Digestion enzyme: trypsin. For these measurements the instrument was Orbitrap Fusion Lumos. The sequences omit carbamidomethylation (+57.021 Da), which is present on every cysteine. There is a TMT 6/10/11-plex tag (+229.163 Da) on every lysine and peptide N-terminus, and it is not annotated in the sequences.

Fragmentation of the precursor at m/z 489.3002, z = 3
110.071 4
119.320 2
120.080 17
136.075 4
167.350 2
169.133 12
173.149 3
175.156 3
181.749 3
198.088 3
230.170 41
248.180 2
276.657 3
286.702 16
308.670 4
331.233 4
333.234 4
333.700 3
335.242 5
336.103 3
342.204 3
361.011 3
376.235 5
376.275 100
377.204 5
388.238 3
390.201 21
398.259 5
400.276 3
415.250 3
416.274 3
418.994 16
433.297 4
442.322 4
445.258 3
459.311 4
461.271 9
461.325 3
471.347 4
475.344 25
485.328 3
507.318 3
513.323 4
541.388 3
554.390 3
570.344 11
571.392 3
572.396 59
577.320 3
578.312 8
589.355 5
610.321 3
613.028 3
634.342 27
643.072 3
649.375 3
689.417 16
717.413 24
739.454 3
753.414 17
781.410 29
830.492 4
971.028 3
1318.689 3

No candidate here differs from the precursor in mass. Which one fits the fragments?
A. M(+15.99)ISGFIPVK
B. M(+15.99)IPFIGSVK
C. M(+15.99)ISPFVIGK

Option A: M(+15.99)ISGFIPVK. b and y ions that find a matching peak: 8 for A, 3 for B and 4 for C.

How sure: secure
Peak identities:
376.28	y1 +K
475.34	y2 +V
572.40	y3 +P
286.70	y3^2
377.20	b1 +M(+15.99)
577.32	b3 +IS
634.34	b4 +G
781.41	b5 +F
554.39	y3-H2O
513.32	b3-CH4SO
570.34	b4-CH4SO
717.41	b5-CH4SO
830.49	b6-CH4SO
753.41	a5
120.08	imm(F)
230.17	intact tag